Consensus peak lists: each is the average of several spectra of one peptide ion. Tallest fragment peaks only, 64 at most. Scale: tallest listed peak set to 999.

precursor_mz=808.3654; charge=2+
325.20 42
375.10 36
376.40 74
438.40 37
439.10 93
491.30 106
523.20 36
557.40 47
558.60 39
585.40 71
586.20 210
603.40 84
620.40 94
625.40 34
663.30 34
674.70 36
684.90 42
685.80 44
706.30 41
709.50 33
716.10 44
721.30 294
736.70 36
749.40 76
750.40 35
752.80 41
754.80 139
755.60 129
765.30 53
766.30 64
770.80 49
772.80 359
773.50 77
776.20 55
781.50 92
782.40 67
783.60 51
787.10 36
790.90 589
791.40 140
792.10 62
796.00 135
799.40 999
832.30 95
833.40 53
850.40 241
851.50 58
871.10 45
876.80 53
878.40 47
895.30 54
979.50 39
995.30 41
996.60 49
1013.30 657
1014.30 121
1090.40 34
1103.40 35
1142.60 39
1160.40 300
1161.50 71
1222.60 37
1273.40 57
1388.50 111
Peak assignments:
- 376.40: y3
- 491.30: y4
- 620.40: y5
- 721.30: y6
- 850.40: y7
- 1013.30: y8
- 1160.40: y9
- 1388.50: y11
- 603.40: b5
- 766.30: b6
- 895.30: b7
- 996.60: b8
- 832.30: y7-H2O
- 995.30: y8-H2O
- 1142.60: y9-H2O
- 325.20: b3-H2O
- 438.40: b4-H2O
- 439.10: b4-NH3
- 585.40: b5-H2O
- 586.20: b5-NH3
- 749.40: b6-NH3
- 878.40: b7-NH3
- 979.50: b8-NH3
- 1222.60: b10-H2O
- 799.40: prec-H2O++
- 750.40: b6-NH3 isotope
- 851.50: y7 isotope
- 1014.30: y8 isotope
- 1161.50: y9 isotope
Leading candidate: QVDLFYETEDNSR (99%)
Modifications: none
Intensity explained: 60%
Bonds covered: 8 of 12
Protein match: mRNA-capping enzyme subunit beta (pct1, Q9P6Q6)
Protein positions: 153-165
Organism: Schizosaccharomyces pombe
Order not shown by the fragments: Q1-V2, D3-L4, N11-R13

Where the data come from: Sample species: Schizosaccharomyces pombe. The technique used to fragment the peptides was CID. Fragment masses are of low resolution, good to about 0.5 m/z.